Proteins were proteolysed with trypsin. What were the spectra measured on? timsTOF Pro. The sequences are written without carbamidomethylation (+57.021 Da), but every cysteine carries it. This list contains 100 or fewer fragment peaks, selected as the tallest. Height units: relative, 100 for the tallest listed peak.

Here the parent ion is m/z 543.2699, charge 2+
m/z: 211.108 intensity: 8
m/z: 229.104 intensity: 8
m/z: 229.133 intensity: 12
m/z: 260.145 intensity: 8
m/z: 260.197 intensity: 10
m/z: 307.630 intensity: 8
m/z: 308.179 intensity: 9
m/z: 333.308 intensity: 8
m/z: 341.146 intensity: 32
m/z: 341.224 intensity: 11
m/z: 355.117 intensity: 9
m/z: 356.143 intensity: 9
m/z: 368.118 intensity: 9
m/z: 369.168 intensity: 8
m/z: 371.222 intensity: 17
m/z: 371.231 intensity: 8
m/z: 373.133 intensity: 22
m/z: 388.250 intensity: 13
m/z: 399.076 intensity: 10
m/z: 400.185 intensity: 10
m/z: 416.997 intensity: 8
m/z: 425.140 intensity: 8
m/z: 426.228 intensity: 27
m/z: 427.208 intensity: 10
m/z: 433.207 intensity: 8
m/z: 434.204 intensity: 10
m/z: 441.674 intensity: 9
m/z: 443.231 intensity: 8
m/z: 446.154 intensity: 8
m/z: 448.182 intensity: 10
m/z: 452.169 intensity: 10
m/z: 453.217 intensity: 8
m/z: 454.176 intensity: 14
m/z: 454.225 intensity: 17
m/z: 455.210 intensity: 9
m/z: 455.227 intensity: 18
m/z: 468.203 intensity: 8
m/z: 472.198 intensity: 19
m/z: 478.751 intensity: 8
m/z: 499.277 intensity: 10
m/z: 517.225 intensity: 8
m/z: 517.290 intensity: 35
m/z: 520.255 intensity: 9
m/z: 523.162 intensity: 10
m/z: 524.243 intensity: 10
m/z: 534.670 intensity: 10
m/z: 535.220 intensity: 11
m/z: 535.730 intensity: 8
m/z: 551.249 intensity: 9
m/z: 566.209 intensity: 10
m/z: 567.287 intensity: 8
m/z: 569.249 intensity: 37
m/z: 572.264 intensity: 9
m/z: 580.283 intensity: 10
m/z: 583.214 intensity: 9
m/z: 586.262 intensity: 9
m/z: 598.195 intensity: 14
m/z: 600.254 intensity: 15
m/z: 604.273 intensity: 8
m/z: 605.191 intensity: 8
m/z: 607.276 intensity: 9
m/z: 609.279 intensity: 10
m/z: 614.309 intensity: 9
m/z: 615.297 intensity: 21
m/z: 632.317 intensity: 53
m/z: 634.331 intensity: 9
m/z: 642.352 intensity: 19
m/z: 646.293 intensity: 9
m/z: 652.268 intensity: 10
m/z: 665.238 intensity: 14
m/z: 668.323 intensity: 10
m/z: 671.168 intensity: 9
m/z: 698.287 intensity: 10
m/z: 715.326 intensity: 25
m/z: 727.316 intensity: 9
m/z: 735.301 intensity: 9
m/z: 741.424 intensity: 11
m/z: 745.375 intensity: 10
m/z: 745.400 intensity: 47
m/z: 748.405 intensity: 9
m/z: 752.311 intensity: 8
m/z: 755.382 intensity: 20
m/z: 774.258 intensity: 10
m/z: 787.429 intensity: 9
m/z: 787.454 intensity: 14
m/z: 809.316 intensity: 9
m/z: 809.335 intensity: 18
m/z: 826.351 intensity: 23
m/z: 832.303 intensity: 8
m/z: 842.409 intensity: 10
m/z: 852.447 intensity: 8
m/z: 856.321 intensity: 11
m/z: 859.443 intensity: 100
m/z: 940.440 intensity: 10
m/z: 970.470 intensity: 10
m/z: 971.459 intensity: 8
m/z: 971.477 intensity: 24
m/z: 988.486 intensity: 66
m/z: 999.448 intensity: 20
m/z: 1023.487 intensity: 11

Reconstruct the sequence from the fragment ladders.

Precursor: m/z 543.2699; charge: 2+; neutral mass: 1084.525 Da.

The y series is read from the C-terminus and starts from water plus a proton (19.018):
y2 260.197: +241.179 = a gap that may be K + L/I (this step gives no order)
y3 388.250: +128.053 = Q
y4 517.290: +129.040 = E
y5 632.317: +115.027 = D
y6 745.400: +113.083 = L/I
y7 859.443: +114.043 = N
y8 988.486: +129.043 = E
End of the y ladder to MH+: 97.05 = P

b fragments, read from the N-terminus, starting with one proton (1.007):
b 341.146: +340.139 = an open gap
b 454.225: +113.079 = L/I
b 569.249: +115.024 = D
b 698.287: +129.038 = E
b 826.351: +128.064 = Q
From the final b ion to the whole peptide (MH+ minus water): 241.17 = a gap that may be K + L/I (this step gives no order)

Combined: PENLDEQ<241.179>. These steps give only the mass of each gap. Read L as L or I.

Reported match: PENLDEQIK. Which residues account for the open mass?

241.179 Da is IK, whose residues add up to 241.179.
Whole peptide: calculated 1084.540 Da, measured 1084.525.

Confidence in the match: 0.99
Annotation: {"260.20": "y2", "341.15": "b3", "371.23": "y3-NH3", "373.13": "internal DEQ", "388.25": "y3", "426.23": "a4", "454.23": "b4", "472.20": "internal ENLD", "499.28": "y4-H2O", "517.29": "y4", "551.25": "b5-H2O", "569.25": "b5", "614.31": "y5-H2O", "615.30": "y5-NH3", "632.32": "y5", "698.29": "b6", "745.40": "y6", "809.34": "b7-NH3", "826.35": "b7", "842.41": "y7-NH3", "859.44": "y7", "970.47": "y8-H2O", "971.46": "y8-NH3", "988.49": "y8"}